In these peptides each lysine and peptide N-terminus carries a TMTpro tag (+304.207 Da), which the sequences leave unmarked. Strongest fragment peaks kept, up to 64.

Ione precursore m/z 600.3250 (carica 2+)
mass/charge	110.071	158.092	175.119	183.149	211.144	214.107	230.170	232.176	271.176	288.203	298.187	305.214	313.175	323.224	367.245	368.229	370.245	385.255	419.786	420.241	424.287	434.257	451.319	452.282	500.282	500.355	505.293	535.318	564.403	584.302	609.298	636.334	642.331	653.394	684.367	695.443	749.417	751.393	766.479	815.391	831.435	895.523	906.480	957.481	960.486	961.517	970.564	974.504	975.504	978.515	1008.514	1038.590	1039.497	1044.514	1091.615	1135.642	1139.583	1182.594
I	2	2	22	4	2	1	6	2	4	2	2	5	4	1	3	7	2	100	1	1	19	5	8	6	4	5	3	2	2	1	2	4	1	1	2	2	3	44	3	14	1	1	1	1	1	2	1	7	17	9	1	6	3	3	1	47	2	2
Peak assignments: 175.119 is y1 +R, 288.203 is y2 +I, 385.255 is y3 +P, 500.282 is y4 +D, 452.282 is b1 +F, 815.391 is b4 +M[Oxidation]TD, 158.092 is y1-NH3, 271.176 is y2-NH3, 367.245 is y3-H2O, 368.229 is y3-NH3, 584.302 is y5-NH3, 684.367 is y6-CH4SO, 535.318 is b2-CH4SO, 751.393 is b4-CH4SO, 424.287 is a1, 183.149 is int(PI-CO), 211.144 is int(PI), 305.214 is cleaved tag
Top candidate: FM[Oxidation]TDPIR (prob. 0.98)
Chemical formula: C47[13C]7H87N11[15N]2O15S
Calculated mass: 1198.6341 Da
Explained intensity: 59%
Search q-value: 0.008
From protein: Eukaryotic initiation factor 4A-III (Eif4a3, Q91VC3)
Residues: 232-238
Precursor neutral mass: 1198.635 Da
Order not fixed by the main ion series: M2-T3

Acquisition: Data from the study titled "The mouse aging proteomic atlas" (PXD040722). Source organism: Mus musculus. Sample details: strain: C57BL/6J; genotype: wild type; mixed in run: ages 6, 15, 24 and 30 months. The digesting enzyme was trypsin. Data acquired on Orbitrap Fusion Lumos.